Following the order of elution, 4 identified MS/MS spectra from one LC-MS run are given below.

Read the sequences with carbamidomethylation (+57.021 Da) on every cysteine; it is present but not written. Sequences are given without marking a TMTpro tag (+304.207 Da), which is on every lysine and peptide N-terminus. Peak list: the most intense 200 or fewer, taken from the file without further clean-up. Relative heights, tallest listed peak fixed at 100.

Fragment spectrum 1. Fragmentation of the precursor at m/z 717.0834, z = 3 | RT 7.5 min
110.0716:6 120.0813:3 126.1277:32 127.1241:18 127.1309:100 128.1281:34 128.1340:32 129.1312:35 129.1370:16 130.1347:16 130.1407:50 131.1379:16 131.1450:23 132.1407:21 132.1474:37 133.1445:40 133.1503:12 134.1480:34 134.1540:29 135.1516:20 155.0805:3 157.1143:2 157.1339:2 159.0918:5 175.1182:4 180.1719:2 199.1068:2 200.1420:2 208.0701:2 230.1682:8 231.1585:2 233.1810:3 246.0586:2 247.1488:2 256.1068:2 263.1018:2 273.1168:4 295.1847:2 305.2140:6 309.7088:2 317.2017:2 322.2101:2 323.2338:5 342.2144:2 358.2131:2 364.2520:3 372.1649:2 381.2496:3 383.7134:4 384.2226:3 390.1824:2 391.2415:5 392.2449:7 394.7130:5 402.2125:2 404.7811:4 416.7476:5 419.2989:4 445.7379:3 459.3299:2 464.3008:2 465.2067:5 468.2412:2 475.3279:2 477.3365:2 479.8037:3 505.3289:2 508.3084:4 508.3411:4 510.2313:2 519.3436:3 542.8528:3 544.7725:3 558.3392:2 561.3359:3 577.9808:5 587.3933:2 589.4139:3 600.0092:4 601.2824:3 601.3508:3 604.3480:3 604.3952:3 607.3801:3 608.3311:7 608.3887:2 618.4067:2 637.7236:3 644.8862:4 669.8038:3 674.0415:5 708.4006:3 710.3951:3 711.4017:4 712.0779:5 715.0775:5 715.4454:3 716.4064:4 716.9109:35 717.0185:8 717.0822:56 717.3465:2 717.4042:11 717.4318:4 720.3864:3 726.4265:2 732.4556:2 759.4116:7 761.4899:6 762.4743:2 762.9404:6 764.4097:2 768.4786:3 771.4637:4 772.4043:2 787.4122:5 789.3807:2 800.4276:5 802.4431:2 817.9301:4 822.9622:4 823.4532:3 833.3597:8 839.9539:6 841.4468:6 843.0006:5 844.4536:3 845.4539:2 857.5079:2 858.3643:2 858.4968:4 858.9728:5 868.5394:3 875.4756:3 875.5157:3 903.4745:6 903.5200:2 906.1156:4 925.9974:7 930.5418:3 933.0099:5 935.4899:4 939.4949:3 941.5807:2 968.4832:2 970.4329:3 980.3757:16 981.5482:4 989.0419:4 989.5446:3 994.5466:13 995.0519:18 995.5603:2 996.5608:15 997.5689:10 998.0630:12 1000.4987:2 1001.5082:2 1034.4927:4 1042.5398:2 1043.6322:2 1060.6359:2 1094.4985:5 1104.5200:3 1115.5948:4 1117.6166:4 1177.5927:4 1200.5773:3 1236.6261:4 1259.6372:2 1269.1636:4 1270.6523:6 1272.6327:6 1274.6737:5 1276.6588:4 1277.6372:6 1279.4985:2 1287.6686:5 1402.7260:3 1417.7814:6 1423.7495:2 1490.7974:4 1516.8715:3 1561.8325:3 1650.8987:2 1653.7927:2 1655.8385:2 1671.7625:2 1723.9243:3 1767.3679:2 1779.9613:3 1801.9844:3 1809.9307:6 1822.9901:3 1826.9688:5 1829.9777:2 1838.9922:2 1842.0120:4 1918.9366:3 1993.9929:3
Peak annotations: y2 at 508.3411; y4 at 761.4899; y4++ at 381.2496; y7 at 1060.6359; y10 at 1417.7814; y12++ at 822.9622; b1 at 392.2449; b2 at 505.3289; b3 at 618.4067; b4 at 732.4556; b6 at 903.5200; b5-H2O at 771.4637; b11-NH3++ at 764.4097; b13-NH3++ at 841.4468; a1 at 364.2520; a2 at 477.3365; prec-NH3+++ at 711.4017; prec+++ at 717.0822; imm(W) at 159.0918; whole tag at 305.2140; reporter at 126.1277; reporter at 127.1241; reporter at 127.1309; reporter at 128.1281; reporter at 128.1340; reporter at 129.1312; reporter at 129.1370; reporter at 130.1347; reporter at 130.1407; reporter at 131.1379; reporter at 131.1450; reporter at 132.1407; reporter at 132.1474; reporter at 133.1445; reporter at 133.1503; reporter at 134.1480; reporter at 134.1540; reporter at 135.1516
Call: SIINGNWAIDRPGK
Match probability: 0.90
Order taken from the database: G5-N6, A8-D10, R11-P12, G13-K14

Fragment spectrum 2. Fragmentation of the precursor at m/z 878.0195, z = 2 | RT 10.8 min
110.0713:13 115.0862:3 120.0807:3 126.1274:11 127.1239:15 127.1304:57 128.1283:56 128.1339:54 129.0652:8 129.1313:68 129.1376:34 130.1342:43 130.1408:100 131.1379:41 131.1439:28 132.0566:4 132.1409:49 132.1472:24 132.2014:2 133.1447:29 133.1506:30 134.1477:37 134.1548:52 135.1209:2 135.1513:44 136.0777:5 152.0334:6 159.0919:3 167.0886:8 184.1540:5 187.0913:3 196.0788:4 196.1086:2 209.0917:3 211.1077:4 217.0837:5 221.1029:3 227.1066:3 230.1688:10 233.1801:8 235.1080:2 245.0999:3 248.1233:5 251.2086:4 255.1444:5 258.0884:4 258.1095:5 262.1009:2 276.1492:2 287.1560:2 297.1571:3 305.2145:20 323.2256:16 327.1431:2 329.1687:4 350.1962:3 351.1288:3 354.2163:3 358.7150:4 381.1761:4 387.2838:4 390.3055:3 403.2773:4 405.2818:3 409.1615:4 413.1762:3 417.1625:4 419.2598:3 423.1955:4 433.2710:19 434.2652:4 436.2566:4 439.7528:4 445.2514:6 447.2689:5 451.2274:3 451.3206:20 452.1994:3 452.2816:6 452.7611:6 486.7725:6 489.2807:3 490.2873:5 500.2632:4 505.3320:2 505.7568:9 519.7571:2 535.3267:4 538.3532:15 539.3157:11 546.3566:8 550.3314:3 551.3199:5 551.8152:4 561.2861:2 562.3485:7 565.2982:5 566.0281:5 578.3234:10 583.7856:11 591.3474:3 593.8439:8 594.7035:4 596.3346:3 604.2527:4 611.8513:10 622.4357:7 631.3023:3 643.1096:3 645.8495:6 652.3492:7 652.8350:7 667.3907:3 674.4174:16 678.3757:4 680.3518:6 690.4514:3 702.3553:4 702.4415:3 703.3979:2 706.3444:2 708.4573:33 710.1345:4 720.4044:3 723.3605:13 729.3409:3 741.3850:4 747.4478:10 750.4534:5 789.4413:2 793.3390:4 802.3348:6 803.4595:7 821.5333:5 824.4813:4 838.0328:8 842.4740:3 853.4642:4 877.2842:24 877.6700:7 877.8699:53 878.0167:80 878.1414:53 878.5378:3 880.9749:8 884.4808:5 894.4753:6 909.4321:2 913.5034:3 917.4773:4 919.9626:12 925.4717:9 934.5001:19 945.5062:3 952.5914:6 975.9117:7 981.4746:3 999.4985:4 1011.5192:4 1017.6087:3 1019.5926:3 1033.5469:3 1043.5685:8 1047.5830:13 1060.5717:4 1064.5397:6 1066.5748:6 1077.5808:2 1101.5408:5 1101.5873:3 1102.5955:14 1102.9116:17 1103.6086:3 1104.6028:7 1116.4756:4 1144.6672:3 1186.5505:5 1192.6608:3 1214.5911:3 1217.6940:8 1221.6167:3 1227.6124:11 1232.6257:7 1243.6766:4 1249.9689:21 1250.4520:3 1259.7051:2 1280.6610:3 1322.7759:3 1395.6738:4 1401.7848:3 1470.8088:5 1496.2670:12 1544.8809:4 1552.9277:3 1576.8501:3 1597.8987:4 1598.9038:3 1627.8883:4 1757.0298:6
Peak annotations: y1 at 451.3206; y2 at 538.3532; y4 at 708.4573; y5 at 821.5333; y6 at 952.5914; y9 at 1322.7759; b1 at 433.2710; b2 at 546.3566; b3 at 674.4174; b4 at 803.4595; b5 at 934.5001; b6 at 1047.5830; b7 at 1104.6028; b8 at 1217.6940; y4-H2O at 690.4514; y8-NH3 at 1192.6608; y8-H2O++ at 596.3346; b5-NH3 at 917.4773; a1 at 405.2818; a6 at 1019.5926; prec++ at 878.0167; whole tag at 305.2145; reporter at 126.1274; reporter at 127.1239; reporter at 127.1304; reporter at 128.1283; reporter at 128.1339; reporter at 129.1313; reporter at 129.1376; reporter at 130.1342; reporter at 130.1408; reporter at 131.1379; reporter at 131.1439; reporter at 132.1409; reporter at 132.1472; reporter at 133.1447; reporter at 133.1506; reporter at 134.1477; reporter at 134.1548; reporter at 135.1513
Call: QLQEMLGLSK
Match probability: 0.99
Order taken from the database: none

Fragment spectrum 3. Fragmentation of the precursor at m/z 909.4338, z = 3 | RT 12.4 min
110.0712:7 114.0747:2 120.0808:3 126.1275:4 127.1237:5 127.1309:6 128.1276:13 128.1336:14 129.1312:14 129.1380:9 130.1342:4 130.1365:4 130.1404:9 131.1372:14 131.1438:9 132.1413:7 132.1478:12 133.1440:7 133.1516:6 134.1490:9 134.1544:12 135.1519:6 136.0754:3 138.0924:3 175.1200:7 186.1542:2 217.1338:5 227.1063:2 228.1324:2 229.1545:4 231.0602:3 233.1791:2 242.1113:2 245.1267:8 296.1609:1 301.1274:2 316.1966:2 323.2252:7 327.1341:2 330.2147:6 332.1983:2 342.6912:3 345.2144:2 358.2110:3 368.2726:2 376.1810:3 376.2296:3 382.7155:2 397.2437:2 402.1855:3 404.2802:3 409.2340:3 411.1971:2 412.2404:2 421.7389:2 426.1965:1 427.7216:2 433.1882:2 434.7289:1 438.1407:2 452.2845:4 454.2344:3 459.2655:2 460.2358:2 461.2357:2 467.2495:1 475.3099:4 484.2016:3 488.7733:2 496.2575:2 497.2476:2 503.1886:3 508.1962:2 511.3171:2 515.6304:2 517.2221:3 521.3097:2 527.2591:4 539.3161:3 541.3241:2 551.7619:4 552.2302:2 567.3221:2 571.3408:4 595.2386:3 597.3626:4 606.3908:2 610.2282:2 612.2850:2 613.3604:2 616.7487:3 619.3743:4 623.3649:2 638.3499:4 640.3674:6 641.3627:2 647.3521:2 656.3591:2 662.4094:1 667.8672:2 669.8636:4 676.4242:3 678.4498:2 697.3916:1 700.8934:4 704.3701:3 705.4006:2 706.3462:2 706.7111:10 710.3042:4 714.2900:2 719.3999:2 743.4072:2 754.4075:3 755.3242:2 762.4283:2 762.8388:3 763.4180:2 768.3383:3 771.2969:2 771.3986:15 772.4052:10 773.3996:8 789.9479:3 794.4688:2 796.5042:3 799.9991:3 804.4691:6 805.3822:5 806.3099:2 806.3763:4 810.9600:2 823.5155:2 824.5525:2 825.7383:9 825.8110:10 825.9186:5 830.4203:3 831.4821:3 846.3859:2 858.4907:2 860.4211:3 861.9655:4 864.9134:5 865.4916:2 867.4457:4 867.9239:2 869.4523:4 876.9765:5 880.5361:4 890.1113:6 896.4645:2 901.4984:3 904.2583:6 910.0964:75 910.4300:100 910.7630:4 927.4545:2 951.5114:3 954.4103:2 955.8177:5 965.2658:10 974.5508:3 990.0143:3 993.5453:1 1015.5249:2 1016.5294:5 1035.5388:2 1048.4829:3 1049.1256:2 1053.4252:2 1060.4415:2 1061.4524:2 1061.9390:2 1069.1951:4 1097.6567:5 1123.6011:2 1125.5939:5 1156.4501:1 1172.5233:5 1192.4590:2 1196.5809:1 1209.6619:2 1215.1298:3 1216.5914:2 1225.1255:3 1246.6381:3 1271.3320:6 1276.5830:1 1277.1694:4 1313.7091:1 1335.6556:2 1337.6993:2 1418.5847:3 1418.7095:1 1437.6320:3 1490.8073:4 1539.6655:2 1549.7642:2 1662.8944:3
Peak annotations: y1 at 175.1200; y6 at 805.3822; y8 at 1048.4829; b1 at 452.2845; b2 at 539.3161; b3 at 640.3674; b4 at 771.3986; b6 at 1015.5249; b18++ at 1276.5830; y11-NH3 at 1418.5847; b2-H2O at 521.3097; a2 at 511.3171; a4 at 743.4072; imm(H) at 110.0712; imm(F) at 120.0808; imm(Y) at 136.0754; reporter at 126.1275; reporter at 127.1237; reporter at 127.1309; reporter at 128.1276; reporter at 128.1336; reporter at 129.1312; reporter at 129.1380; reporter at 130.1342; reporter at 130.1365; reporter at 130.1404; reporter at 131.1372; reporter at 131.1438; reporter at 132.1413; reporter at 132.1478; reporter at 133.1440; reporter at 133.1516; reporter at 134.1490; reporter at 134.1544; reporter at 135.1519; b4 13C at 772.4052
Call: FSTMPFIYCNINEVCHYAR
Match probability: 0.90
Order taken from the database: P5-F6, I7-I11, N12-E13, V14-A18

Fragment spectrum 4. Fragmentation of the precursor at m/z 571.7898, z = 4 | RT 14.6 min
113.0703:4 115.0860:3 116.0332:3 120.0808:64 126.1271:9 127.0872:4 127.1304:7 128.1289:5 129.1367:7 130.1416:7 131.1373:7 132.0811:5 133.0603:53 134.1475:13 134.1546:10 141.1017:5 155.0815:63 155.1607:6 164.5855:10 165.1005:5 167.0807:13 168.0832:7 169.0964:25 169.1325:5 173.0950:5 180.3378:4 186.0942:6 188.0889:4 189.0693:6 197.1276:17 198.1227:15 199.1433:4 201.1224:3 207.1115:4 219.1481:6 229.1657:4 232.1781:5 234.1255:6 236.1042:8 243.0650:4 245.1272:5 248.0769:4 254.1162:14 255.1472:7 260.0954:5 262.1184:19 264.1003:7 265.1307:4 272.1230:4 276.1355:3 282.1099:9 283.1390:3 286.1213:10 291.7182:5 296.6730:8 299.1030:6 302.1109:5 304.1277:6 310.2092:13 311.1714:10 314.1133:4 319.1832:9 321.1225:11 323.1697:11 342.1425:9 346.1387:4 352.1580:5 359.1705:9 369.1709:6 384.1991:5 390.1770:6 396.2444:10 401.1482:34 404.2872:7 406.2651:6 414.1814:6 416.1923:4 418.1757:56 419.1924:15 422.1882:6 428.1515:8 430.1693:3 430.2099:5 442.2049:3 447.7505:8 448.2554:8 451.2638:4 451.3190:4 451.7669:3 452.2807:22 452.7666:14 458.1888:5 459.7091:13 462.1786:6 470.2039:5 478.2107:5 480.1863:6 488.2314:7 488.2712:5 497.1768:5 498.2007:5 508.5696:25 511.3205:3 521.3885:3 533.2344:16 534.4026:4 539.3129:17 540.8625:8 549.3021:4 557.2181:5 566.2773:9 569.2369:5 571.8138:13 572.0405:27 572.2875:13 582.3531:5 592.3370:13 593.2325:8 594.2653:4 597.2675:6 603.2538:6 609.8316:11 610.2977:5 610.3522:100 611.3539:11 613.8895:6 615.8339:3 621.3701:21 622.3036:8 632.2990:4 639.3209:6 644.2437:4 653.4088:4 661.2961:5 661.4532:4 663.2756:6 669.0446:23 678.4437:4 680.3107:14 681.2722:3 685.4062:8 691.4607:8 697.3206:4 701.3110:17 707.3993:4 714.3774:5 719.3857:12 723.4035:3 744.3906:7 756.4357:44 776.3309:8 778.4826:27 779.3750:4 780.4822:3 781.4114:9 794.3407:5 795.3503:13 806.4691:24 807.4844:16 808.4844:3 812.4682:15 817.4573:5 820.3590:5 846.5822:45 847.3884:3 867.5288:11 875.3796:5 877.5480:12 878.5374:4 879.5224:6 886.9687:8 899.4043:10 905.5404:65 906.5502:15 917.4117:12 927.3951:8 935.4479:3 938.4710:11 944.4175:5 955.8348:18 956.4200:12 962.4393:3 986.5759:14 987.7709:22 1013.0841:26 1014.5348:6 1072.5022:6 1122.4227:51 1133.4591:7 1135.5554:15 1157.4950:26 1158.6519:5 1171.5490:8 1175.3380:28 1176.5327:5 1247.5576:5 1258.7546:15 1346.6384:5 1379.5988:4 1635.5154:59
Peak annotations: y2 at 264.1003; y3 at 321.1225; y4 at 418.1757; y14 at 1379.5988; b1 at 452.2807; b2 at 539.3129; b3 at 610.3522; b4 at 707.3993; b5 at 806.4691; b6 at 905.5404; y1-NH3 at 116.0332; y4-NH3 at 401.1482; y6-NH3 at 569.2369; b3-H2O at 592.3370; b9-H2O at 1158.6519; a2 at 511.3205; a3 at 582.3531; a6 at 877.5480; int FGG at 262.1184; int PSS at 272.1230; int GGPA at 283.1390; int PGM at 286.1213; int GPAP at 323.1697; int FGGP at 359.1705; int PSSF at 419.1924; int PSSFN at 533.2344; imm(F) at 120.0808; reporter at 126.1271; reporter at 127.1304; reporter at 128.1289; reporter at 129.1367; reporter at 130.1416; reporter at 131.1373; reporter at 134.1475; reporter at 134.1546; b3 13C at 611.3539; b6 13C at 906.5502
Call: FSAPVVPSSFNFGGPAPGMN
Match probability: 0.90
Order taken from the database: P7-A16, M19-N20

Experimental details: In terms of species, the sample is from Homo sapiens. The sample: run type: fraction series; material: spinal cord tissue; extract: high-pH reversed-phase peptide fraction; fraction: 23. Digest: trypsin. Run on Orbitrap Astral, fragmented with HCD.